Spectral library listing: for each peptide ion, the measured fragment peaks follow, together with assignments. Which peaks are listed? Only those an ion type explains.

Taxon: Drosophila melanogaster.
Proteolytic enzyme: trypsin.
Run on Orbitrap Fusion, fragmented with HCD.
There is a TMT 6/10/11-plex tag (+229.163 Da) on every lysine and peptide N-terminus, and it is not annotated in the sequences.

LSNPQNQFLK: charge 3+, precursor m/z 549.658
120.081	66	imm(F)
198.123	11	PQ-CO internal
226.118	140	PQ internal
230.170	178	intact tag
243.108	56	QN internal
315.258	39	a1
340.161	45	NPQ internal
343.253	97	b1
359.248	11	y1-NH3
376.275	499	y1
390.176	17	NQF internal
402.290	19	a2
412.275	33	b2-H2O
430.285	172	b2
468.219	16	PQNQ internal
489.359	568	y2
516.333	141	a3
526.317	82	b3-H2O
527.301	19	b3-NH3
544.328	999	b3
636.427	358	y3
641.380	32	b4
741.444	62	a5
746.476	16	y4-H2O
747.458	63	y4-NH3
752.412	13	b5-NH3
764.485	85	y4
769.439	175	b5
855.487	15	a6
861.501	45	y5-NH3
866.455	14	b6-NH3
878.528	132	y5
883.481	65	b6
989.560	13	y6-NH3
994.514	16	b7-NH3
1011.540	24	b7
Posterior probability: 99%

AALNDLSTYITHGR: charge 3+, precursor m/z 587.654
136.076	151	imm(Y)
158.092	13	y1-NH3
175.119	67	y1
185.103	22	y3²⁺
195.087	27	HG internal
201.123	32	LS internal
211.119	11	TH-CO internal
230.077	40	ND internal
230.170	105	intact tag
232.140	69	y2
235.627	23	y4²⁺
237.123	52	TY-CO internal
239.113	50	TH internal
265.118	22	TY internal
273.212	23	a1
292.168	14	y5²⁺
296.135	10	THG internal
301.207	74	b1
343.160	13	LND internal
344.249	30	a2
352.172	62	y3-NH3
369.199	98	y3
372.244	303	b2
373.700	13	y6²⁺
453.220	47	y4-NH3
457.332	27	a3
470.246	301	y4
485.327	268	b3
565.320	12	y5-H2O
566.303	22	y5-NH3
571.376	17	a4
583.330	267	y5
599.370	205	b4
697.371	45	b5-NH3
714.397	999	b5
729.366	17	y6-NH3
746.393	229	y6
799.486	15	a6
827.482	77	b6
829.430	11	y7-H2O
830.412	13	y7-NH3
847.441	188	y7
886.519	11	a7
896.503	68	b7-H2O
914.513	47	b7
916.463	23	y8-H2O
917.448	21	y8-NH3
934.473	305	y8
997.550	59	b8-H2O
1015.561	27	b8
1047.557	19	y9
Posterior probability: 99%

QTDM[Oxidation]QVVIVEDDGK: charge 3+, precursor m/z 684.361
171.149	20	VV-CO internal
185.165	171	VI-CO internal
199.144	21	VV internal
201.123	79	VE-CO internal
213.160	124	VI internal
229.118	70	VE internal
230.170	259	intact tag
312.228	18	VVI internal
344.145	24	VED internal
358.228	82	b1
376.275	166	y1
433.297	999	y2
459.276	57	b2
530.313	29	y3-H2O
548.324	500	y3
574.303	846	b3
645.341	44	y4-H2O
663.351	737	y4
721.338	56	b4
774.383	196	y5-H2O
785.400	32	b5-CH4SO
792.394	830	y5
849.397	126	b5
873.452	47	y6-H2O
884.468	23	b6-CH4SO
891.462	601	y6
948.465	59	b6
983.536	18	b7-CH4SO
986.536	37	y7-H2O
1004.546	304	y7
1047.534	42	b7
1103.615	73	y8
Posterior probability: 99%

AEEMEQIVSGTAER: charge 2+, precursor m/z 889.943
158.092	84	y1-NH3
173.092	37	TA internal
175.119	556	y1
201.087	57	AE internal
228.097	34	SGT-H2O internal
230.170	635	intact tag
240.097	32	EQ-H2O internal
246.108	28	SGT internal
258.108	56	EQ internal
259.092	25	EE internal
261.090	45	EM internal
273.212	253	a1
287.134	90	y2-NH3
301.206	324	b1
304.161	48	y2
317.145	25	SGTA internal
358.171	86	y3-NH3
372.121	28	EEM-H2O internal
375.198	78	y3
389.148	68	MEQ internal
390.132	25	EEM internal
402.254	170	a2
430.249	390	b2
459.219	30	y4-NH3
476.245	46	y4
502.232	23	MEQI internal
516.240	41	y5-NH3
518.190	26	EMEQ internal
531.296	190	a3
533.267	132	y5
559.291	581	b3
602.288	25	y6-H2O
603.272	70	y6-NH3
620.298	231	y6
662.337	86	a4
690.331	387	b4
702.338	31	y7-NH3
719.367	208	y7
791.379	118	a5
819.374	525	b5
832.451	164	y8
880.937	203	p-H2O²⁺
919.438	172	a6
929.421	39	b6-H2O
942.499	40	y9-H2O
943.482	63	y9-NH3
947.432	999	b6
960.509	309	y9
1032.521	71	a7
1060.516	462	b7
1071.541	38	y10-H2O
1089.551	186	y10
1159.584	215	b8
1220.592	274	y11
1228.607	27	b9-H2O
1246.616	54	b9
1285.627	21	b10-H2O
1303.638	24	b10
1331.623	55	y12-H2O
1349.633	200	y12
1404.687	25	b11
1460.664	48	y13-H2O
1478.676	199	y13
Posterior probability: 99%